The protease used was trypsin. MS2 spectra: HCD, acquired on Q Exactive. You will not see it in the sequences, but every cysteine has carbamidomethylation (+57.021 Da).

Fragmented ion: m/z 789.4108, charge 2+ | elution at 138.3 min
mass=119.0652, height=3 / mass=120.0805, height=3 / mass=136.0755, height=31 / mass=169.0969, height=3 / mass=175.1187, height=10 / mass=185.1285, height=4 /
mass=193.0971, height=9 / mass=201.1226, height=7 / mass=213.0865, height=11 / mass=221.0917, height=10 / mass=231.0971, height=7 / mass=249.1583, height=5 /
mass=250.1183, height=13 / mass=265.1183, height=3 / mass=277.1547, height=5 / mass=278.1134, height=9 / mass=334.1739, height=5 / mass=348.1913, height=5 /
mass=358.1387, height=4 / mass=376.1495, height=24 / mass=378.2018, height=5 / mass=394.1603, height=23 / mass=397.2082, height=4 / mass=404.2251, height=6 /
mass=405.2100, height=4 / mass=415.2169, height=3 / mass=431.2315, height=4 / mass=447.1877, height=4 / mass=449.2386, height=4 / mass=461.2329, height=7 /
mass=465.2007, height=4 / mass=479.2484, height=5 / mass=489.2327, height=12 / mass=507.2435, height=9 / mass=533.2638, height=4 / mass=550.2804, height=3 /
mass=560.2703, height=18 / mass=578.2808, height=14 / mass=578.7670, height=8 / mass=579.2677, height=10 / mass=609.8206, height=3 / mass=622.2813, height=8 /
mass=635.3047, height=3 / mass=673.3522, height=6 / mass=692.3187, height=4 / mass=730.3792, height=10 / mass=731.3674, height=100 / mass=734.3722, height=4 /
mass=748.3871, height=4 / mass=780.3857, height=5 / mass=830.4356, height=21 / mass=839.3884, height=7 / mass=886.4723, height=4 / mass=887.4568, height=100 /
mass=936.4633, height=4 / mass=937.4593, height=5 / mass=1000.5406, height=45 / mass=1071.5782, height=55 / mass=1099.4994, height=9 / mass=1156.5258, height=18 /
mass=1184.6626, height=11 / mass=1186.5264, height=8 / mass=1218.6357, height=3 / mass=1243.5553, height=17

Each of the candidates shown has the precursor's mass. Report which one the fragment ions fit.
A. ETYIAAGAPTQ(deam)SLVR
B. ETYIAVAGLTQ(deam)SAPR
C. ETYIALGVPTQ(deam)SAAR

C fits best.

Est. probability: 0.95
What each peak is: {"175.1187": "y1", "404.2251": "y4", "533.2638": "y5", "731.3674": "y7", "830.4356": "y8", "887.4568": "y9", "1000.5406": "y10", "1071.5782": "y11", "1184.6626": "y12", "231.0971": "b2", "394.1603": "b3", "507.2435": "b4", "578.2808": "b5", "748.3871": "b7", "213.0865": "b2-H2O", "376.1495": "b3-H2O", "489.2327": "b4-H2O", "560.2703": "b5-H2O", "673.3522": "b6-H2O", "730.3792": "b7-H2O", "479.2484": "a4", "185.1285": "int(IA)", "249.1583": "int(YI-CO)", "265.1183": "int(TY)", "277.1547": "int(YI)", "348.1913": "int(YIA)", "378.2018": "int(TYI)", "449.2386": "int(TYIA)", "136.0755": "immonium Y"}